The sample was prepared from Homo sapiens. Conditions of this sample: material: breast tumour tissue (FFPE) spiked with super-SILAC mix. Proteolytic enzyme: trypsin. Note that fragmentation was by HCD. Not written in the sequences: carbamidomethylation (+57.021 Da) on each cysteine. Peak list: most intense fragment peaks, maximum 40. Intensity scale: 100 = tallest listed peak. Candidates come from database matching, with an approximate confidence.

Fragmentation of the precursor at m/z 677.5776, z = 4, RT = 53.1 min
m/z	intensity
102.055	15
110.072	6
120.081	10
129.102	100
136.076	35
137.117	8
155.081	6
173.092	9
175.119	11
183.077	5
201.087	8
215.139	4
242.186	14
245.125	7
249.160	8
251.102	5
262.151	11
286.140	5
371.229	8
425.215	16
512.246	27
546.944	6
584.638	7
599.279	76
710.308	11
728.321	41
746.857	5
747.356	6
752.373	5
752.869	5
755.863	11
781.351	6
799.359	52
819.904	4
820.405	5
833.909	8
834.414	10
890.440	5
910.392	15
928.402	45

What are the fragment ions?
| m/z | ion |
|---|---|
| 175.119 | y1 +R |
| 262.151 | y2 +S |
| 425.215 | y3 +Y |
| 512.246 | y4 +S |
| 599.279 | y5 +S |
| 728.321 | y6 +E |
| 799.359 | y7 +A |
| 928.402 | y8 +E |
| 242.186 | b2 +LK |
| 371.229 | b3 +E |
| 752.373 | b13^2+ |
| 833.909 | b14^2+ +Y |
| 245.125 | y2-NH3 |
| 710.308 | y6-H2O |
| 781.351 | y7-H2O |
| 910.392 | y8-H2O |
| 173.092 | internal EA-CO |
| 183.077 | internal EA-H2O |
| 201.087 | internal EA |
| 251.102 | internal SY |
| 102.055 | imm(E) |
| 120.081 | imm(F) |
| 136.076 | imm(Y) |
| 752.869 | b13^2+ isotope |
| 834.414 | b14^2+ isotope |

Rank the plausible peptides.
LKEEGNEQFKKGDYIEAESSYSR
Confidence: secure, 99%
Other contenders: n/a

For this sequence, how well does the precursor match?
Expected m/z 677.5766; deviation +1.5 ppm.

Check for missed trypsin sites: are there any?
3 skipped, after K2, K10 and K11.

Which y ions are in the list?
y1, y2, y3, y4, y5, y6, y7 and y8.